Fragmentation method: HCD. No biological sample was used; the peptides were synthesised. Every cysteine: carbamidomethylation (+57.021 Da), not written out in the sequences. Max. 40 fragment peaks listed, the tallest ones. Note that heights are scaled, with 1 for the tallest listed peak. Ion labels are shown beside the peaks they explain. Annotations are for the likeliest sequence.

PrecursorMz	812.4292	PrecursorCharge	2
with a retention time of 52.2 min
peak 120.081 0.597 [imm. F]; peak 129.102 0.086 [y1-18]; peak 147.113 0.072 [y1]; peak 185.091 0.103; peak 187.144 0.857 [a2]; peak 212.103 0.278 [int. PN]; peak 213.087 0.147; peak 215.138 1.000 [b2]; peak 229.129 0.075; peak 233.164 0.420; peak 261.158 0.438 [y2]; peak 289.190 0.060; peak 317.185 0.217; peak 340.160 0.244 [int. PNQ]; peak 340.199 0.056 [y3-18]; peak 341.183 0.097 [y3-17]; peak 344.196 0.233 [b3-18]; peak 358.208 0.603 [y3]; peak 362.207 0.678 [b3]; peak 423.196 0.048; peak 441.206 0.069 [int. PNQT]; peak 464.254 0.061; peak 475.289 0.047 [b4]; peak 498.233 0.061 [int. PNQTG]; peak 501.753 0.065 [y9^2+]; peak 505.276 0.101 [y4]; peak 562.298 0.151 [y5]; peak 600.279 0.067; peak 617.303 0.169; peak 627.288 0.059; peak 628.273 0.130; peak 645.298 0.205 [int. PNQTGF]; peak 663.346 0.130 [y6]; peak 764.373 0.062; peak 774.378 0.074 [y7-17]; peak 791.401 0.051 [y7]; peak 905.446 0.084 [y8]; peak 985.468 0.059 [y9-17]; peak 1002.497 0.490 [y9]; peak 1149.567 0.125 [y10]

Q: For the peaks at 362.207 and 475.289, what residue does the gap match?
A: The match is leucine or isoleucine (L/I): gap 113.082, residue mass 113.084.

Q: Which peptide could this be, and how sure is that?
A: TLFLFPNQTGFPNK
Certainty: 99%
Alternative assignments: nothing close

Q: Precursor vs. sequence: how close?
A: Expected m/z 812.4301; deviation -1.1 ppm.

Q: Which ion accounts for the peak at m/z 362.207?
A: The annotation at m/z 362.207 is b3, which stands for the first 3 residues (TLF), charge 1+.